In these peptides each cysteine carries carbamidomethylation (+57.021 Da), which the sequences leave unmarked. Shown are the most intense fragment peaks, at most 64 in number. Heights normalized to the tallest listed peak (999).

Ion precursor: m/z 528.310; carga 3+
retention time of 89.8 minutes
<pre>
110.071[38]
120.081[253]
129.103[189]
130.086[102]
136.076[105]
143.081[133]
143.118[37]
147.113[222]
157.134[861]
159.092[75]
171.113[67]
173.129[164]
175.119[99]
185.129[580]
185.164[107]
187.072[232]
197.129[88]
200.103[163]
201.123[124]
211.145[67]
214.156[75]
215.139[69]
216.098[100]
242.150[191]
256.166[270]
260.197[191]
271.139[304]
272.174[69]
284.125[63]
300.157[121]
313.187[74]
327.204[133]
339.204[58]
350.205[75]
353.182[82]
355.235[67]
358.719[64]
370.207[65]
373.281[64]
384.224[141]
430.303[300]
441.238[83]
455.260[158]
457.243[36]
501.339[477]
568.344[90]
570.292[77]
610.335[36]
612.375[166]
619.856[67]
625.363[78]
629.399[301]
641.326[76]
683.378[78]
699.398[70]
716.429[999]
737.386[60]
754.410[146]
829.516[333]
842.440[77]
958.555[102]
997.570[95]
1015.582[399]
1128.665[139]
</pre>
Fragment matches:
147.11  y1 +K
260.20  y2 +L
373.28  y3 +L
430.30  y4 +G
501.34  y5 +A
629.40  y6 +Q
716.43  y7 +S
358.72  y7^2
829.52  y8 +L
958.56  y9 +E
1015.58  y10 +G
1128.67  y11 +L
185.13  b2 +AL
256.17  b3 +A
327.20  b4 +A
455.26  b5 +Q
568.34  b6 +L
625.36  b7 +G
754.41  b8 +E
129.10  y1-18
130.09  y1-17
612.38  y6-17
699.40  y7-17
350.21  y7-17^2
997.57  y10-18
619.86  y12-18^2
737.39  b8-17
157.13  a2
143.08  int AA
143.12  int LG-28
171.11  int LG
173.13  int LS-28
187.07  int GE
200.10  int AQ
201.12  int LS
214.16  int QL-28
216.10  int SQ
242.15  int QL
271.14  int AAQ
300.16  int LGE
313.19  int AQL
355.24  int AGLL
370.21  int AQLG
384.22  int LAAQ
Best match: ALAAQLGELSQAGLLK
Probability: 99%
Molecular formula: C70H123N19O22; Monoisotopic mass: 1581.9090 Da; Bond coverage: 14 of 15

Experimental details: The material is from Methylocystis hydrogenophila. Recorded for this sample: strain: SC2; material: cells. Proteins were proteolysed with trypsin. Analysis was carried out on Q Exactive.